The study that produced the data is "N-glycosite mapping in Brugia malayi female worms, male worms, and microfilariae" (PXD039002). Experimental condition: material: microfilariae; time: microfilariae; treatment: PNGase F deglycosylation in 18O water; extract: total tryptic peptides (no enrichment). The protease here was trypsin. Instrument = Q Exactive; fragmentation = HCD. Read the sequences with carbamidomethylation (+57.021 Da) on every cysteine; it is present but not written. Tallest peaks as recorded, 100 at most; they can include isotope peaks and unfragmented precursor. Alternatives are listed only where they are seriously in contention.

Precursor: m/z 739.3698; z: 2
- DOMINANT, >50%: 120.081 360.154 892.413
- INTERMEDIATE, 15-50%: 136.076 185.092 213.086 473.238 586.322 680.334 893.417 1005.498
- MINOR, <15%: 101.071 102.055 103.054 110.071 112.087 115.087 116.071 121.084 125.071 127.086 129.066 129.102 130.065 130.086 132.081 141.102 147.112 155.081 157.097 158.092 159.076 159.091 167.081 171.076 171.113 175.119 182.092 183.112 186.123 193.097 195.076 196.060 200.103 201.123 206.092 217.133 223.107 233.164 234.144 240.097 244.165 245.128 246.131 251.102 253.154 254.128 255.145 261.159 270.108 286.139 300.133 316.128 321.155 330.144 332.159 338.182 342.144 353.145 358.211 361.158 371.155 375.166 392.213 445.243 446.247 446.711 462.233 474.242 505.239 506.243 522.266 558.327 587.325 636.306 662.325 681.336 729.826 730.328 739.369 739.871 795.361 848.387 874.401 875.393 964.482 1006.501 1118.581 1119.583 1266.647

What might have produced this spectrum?
DPFILPDGTPSYR
Assignment confidence: firm
Not ruled out: none close

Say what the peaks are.
  112.087 imm R-17
  120.081 imm F
  121.084 imm F+i
  136.076 imm Y
  158.092 y1-17
  159.076 int. GT
  175.119 y1
  185.092 a2
  195.076 b2-18
  213.086 b2
  217.133 int. PF-28
  223.107 int. SY-28
  233.164 int. FI-28
  245.128 int. PF
  246.131 int. PF+i
  251.102 int. SY
  261.159 int. FI
  270.108 int. PDG
  286.139 int. TPS
  321.155 y2-17
  332.159 a3
  338.182 y2
  342.144 b3-18
  358.211 int. PFI
  360.154 b3
  361.158 b3+i
  371.155 int. PDGT
  445.243 a4
  446.247 a4+i
  446.711 y8(2+)
  473.238 b4
  474.242 b4+i
  505.239 y4-17
  506.243 y4-17+i
  522.266 y4
  558.327 a5
  586.322 b5
  587.325 b5+i
  662.325 y6-18
  680.334 y6
  681.336 y6+i
  739.369 p(2+)
  739.871 p(2+)+i
  795.361 y7
  874.401 y8-18
  875.393 y8-17
  892.413 y8
  893.417 y8+i
  1005.498 y9
  1006.501 y9+i
  1118.581 y10
  1119.583 y10+i

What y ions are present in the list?
y1, y2, y4, y6, y7, y8, y9 and y10.

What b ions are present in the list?
b2, b3, b4 and b5.

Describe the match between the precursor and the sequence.
The calculated value is m/z 739.3697, and the resulting error is +0.1 ppm.